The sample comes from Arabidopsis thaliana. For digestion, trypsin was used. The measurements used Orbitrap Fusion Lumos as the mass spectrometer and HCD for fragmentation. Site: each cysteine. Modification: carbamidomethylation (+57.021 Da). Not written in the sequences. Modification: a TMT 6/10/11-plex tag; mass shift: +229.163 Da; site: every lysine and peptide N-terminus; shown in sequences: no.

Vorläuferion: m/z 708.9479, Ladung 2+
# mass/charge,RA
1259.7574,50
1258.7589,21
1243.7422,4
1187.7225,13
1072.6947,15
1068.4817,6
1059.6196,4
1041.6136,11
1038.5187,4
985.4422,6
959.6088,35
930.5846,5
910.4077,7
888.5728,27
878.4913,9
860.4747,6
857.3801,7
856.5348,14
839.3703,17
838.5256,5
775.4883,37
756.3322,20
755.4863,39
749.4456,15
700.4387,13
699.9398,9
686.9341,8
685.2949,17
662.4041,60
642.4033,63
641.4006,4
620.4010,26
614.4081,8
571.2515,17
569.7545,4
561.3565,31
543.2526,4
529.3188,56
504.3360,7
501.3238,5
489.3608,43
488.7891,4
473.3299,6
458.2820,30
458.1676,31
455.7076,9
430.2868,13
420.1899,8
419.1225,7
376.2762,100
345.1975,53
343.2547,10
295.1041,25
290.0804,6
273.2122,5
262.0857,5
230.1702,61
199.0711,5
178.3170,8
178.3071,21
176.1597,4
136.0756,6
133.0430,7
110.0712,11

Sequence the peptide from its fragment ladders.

The 2+ precursor ion, m/z 708.9479, has neutral mass 1415.881 Da.

We read the y series from the C-terminus, starting from water plus a proton (19.018):
y1 376.2762: +357.2584 = K(+229.16)
y2 504.3360: +128.0598 = Q
y3 561.3565: +57.0205 = G
y4 662.4041: +101.0476 = T
y5 775.4883: +113.0842 = L/I
y6 888.5728: +113.0845 = L/I
y7 959.6088: +71.0360 = A
y8 1072.6947: +113.0859 = L/I
Final y -> MH+: 344.19 = D with the terminal +229.16

Stepping through the b ions from the N-terminus, beginning from a proton (1.007):
b1 345.1975: +344.1902 = D with the terminal +229.16
b2 458.2820: +113.0845 = L/I
b3 529.3188: +71.0368 = A
b4 642.4033: +113.0845 = L/I
b5 755.4863: +113.0830 = L/I
b6 856.5348: +101.0485 = T
b8 1041.6136: +185.0788 = perhaps A + N, or G + Q (order unknown)
(MH+ - H2O) less the final b ion: 357.26 = K(+229.16)

For the matched peptide, DIALITGQK, the calculated mass is 1415.875 Da. The ladders do not distinguish L from I.

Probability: 99%
Annotation: 376.28 y1 | 504.34 y2 | 561.36 y3 | 662.40 y4 | 775.49 y5 | 888.57 y6 | 959.61 y7 | 1072.69 y8 | 345.20 b1 | 458.28 b2 | 529.32 b3 | 642.40 b4 | 755.49 b5 | 856.53 b6 | 1041.61 b8 | 838.53 b6-H2O | 430.29 a2 | 501.32 a3 | 614.41 a4 | 699.94 precursor-H2O++ | 700.44 precursor-NH3++ | 230.17 cleaved tag